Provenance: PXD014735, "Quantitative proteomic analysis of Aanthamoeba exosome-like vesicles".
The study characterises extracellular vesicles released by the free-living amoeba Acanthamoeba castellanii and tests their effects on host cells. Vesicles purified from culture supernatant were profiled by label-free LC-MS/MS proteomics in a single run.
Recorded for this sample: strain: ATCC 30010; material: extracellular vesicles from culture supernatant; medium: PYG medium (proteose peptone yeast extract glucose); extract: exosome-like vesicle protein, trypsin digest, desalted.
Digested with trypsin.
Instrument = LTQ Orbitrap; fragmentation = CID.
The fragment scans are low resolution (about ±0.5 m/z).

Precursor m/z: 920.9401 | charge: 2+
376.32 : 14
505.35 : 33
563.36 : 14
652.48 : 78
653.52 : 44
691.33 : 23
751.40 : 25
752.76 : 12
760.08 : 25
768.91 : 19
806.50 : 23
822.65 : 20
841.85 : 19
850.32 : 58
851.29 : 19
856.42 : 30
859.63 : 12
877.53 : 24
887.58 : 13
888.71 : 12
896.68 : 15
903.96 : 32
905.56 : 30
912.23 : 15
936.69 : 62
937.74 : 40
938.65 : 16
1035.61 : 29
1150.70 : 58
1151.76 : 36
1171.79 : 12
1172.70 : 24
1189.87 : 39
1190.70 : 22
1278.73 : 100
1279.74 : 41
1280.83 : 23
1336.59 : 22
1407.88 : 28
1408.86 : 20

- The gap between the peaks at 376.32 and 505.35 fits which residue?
  Here the gap is 129.03, a match for glutamate (E) with its residue mass of 129.04.

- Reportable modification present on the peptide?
  No, nothing to report.

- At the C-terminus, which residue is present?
  Residue: lysine (K).

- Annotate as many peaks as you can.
  376.32 [y3], 505.35 [y4], 652.48 [y5], 751.40 [y6], 822.65 [y7], 936.69 [y8], 1035.61 [y9], 1150.70 [y10], 1278.73 [y12], 1407.88 [y13], 850.32 [y15 2+], 563.36 [b5], 691.33 [b7], 806.50 [b8], 905.56 [b9], 1189.87 [b12], 1336.59 [b13], 887.58 [b9-H2O], 1171.79 [b12-H2O], 1172.70 [b12-NH3], 877.53 [a9], 912.23 [p-H2O 2+], 653.52 [y5 isotope], 937.74 [y8 isotope], 1151.76 [y10 isotope], 1190.70 [b12 isotope], 1279.74 [y12 isotope], 1408.86 [y13 isotope]

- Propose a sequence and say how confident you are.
  AAYQEGADVNAVFEQTK (prob. 99%)

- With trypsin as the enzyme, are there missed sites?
  Zero.

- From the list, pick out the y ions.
  y3, y4, y5, y6, y7, y8, y9, y10, y12, y13 and y15.

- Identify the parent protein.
  Uncharacterized protein (ACA1_100020, L8GJK0), residues 37 to 53.

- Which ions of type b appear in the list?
  b5, b7, b8, b9, b12 and b13.